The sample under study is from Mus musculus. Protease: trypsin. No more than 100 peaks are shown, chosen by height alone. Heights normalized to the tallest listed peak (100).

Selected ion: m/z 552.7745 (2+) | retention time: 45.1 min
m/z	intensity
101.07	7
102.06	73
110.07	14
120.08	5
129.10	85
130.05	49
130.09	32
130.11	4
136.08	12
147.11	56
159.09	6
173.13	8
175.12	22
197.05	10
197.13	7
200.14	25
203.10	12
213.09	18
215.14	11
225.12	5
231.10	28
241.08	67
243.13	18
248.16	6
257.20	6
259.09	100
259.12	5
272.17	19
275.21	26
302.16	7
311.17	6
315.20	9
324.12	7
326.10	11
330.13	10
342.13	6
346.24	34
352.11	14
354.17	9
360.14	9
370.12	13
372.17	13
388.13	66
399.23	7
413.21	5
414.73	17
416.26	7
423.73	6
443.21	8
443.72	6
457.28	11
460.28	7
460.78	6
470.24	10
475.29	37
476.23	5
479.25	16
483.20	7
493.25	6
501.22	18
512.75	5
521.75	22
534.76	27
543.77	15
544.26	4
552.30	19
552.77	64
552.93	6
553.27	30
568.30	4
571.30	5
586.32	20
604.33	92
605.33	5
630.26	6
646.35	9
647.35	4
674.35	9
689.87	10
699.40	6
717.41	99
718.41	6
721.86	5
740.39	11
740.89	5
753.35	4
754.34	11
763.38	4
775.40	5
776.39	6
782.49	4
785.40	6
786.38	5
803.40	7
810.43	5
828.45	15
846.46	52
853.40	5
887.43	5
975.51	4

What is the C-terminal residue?
Lysine, K.

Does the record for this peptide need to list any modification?
Yes, specifically formylation on the N-terminus.

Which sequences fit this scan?
* (+27.99)-TEELEEAKK (confidence 90%)

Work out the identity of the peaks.
102.06 is a(1), 129.10 is y(1)-H2O, 130.05 is b(1), 130.09 is y(1)-NH3, 130.11 is y(1)-H2O iso1, 147.11 is y(1), 200.14 is internal AK, 215.14 is internal EL-CO, 225.12 is internal EL-H2O, 231.10 is a(2), 241.08 is b(2)-H2O, 243.13 is internal EL, 257.20 is y(2)-H2O, 259.09 is b(2), 275.21 is y(2), 330.13 is internal EEA, 346.24 is y(3), 354.17 is internal EEL-H2O, 360.14 is a(3), 370.12 is b(3)-H2O, 372.17 is internal EEL, 388.13 is b(3), 414.73 is y(7)-H2O++, 423.73 is y(7)++, 443.21 is internal LEEA, 457.28 is y(4)-H2O, 475.29 is y(4), 479.25 is y(8)-H2O++, 483.20 is b(4)-H2O, 501.22 is b(4), 543.77 is p-H2O++, 544.26 is p-NH3++, 552.77 is p++, 586.32 is y(5)-H2O, 604.33 is y(5), 605.33 is y(5) iso1, 630.26 is b(5), 699.40 is y(6)-H2O, 717.41 is y(6), 718.41 is y(6) iso1, 828.45 is y(7)-H2O, 846.46 is y(7)

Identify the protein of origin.
Myosin-2 (Myh2, G3UW82), residues 1390 to 1398; it is shared, with other genes numbering 8.